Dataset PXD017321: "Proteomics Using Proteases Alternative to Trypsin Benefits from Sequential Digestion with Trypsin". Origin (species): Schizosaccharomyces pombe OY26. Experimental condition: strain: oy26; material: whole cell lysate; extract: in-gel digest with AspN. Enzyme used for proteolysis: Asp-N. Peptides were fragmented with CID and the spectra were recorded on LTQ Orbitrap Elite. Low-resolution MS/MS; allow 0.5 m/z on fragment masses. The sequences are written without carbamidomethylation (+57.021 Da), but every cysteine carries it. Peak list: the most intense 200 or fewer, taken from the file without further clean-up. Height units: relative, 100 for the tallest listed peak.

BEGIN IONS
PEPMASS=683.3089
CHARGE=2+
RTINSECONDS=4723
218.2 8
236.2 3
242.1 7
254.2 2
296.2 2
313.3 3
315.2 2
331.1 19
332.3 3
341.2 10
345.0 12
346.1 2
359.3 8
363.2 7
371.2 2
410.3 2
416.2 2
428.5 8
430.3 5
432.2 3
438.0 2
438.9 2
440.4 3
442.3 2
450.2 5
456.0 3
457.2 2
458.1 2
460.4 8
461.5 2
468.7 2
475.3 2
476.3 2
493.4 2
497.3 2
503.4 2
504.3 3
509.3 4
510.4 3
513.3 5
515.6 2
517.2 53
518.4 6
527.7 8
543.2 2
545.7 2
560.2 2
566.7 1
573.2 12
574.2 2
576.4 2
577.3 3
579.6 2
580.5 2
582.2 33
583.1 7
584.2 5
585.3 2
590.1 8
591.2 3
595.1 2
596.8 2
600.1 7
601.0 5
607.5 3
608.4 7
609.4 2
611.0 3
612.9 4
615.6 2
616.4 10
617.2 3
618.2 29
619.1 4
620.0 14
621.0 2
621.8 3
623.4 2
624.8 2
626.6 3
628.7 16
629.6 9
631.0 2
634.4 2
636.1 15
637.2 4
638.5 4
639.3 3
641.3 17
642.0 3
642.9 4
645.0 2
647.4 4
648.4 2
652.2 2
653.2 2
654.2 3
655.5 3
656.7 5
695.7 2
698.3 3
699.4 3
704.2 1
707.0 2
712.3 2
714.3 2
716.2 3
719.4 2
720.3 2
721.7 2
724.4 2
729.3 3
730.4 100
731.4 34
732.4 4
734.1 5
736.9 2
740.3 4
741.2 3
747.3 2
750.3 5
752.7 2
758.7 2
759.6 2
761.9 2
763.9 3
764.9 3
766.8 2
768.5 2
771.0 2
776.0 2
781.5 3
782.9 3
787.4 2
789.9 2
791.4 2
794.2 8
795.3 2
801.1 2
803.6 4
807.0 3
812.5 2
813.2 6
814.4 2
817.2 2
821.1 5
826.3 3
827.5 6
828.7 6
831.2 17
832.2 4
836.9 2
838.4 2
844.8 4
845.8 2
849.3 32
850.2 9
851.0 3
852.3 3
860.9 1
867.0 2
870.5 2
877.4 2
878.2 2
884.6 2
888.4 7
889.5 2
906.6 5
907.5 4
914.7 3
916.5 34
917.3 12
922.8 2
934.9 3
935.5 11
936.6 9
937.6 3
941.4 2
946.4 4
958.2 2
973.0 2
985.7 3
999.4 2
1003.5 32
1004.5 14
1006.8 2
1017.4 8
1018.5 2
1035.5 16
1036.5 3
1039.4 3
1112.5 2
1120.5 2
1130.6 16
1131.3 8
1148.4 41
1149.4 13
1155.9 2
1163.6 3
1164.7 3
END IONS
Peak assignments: y2+ +KA (218.2) | y3+ +L (331.1) | y4+ +E (460.4) | y5+ +G (517.2) | y6+ +V (616.4) | y8+ +GG (730.4) | y9+ +W (916.5) | y10+ +S (1003.5) | y11+ +C (1163.6) | y11++ (582.2) | b5+ (636.1) | b8+ +GGV (849.3) | b10+ +GE (1035.5) | b11+ +L (1148.4) | y8-H2O+ (712.3) | y11-H2O++ (573.2) | b3-H2O+ (345.0) | b5-H2O+ (618.2) | b8-H2O+ (831.2) | y4+ isotope (461.5) | y5+ isotope (518.4) | y6+ isotope (617.2) | b5-H2O+ isotope (619.1) | b5+ isotope (637.2) | y8+ isotope (731.4) | b8-H2O+ isotope (832.2) | b8+ isotope (850.2) | y9+ isotope (917.3) | y10+ isotope (1004.5) | b10+ isotope (1036.5) | b11+ isotope (1149.4)
Top hit: DSCSWGGVGELKA
P(correct): 99%
Modified residues: only the fixed ones | Calculated mass: 1364.6031 Da | Mass error: +0.1 ppm | Share of listed intensity explained: 50% | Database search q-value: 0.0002 | Source protein: 1,3-beta-glucanosyltransferase gas2 (gas2, Q9USU5) | Precursor neutral mass: 1364.603 Da | Residues whose order the peaks leave open: D1-S2, K12-A13